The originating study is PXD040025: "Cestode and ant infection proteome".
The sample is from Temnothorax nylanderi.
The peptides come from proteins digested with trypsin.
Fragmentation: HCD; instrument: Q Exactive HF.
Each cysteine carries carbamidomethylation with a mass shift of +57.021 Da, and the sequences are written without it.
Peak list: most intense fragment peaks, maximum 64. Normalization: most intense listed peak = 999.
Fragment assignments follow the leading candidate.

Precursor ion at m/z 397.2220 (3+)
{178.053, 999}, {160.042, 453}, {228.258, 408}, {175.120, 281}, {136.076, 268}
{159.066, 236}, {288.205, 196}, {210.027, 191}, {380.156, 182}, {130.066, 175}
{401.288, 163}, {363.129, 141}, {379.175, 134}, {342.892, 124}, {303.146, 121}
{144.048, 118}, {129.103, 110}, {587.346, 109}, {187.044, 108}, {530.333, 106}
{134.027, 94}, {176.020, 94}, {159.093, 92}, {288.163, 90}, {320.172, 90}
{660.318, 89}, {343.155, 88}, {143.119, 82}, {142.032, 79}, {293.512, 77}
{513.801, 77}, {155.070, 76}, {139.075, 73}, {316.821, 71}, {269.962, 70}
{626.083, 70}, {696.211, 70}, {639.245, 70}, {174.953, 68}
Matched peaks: 136.076 -> immonium Y, 159.093 -> immonium W, 175.120 -> y1, 288.205 -> y2, 303.146 -> b2-NH3, 320.172 -> b2, 401.288 -> y3, 513.801 -> y8++, 530.333 -> y4, 587.346 -> y5, 660.318 -> b5
Putative peptide: YRPWGELLR [firm]
Modified residues: none
Calculated monoisotopic mass: 1188.6404 Da
Error: +3.2 ppm
Explained intensity: 26%
Cleavages seen: 7 of 8
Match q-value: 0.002
Cleavage: one end was not made by the enzyme
Residues the ladder does not order: P3-W4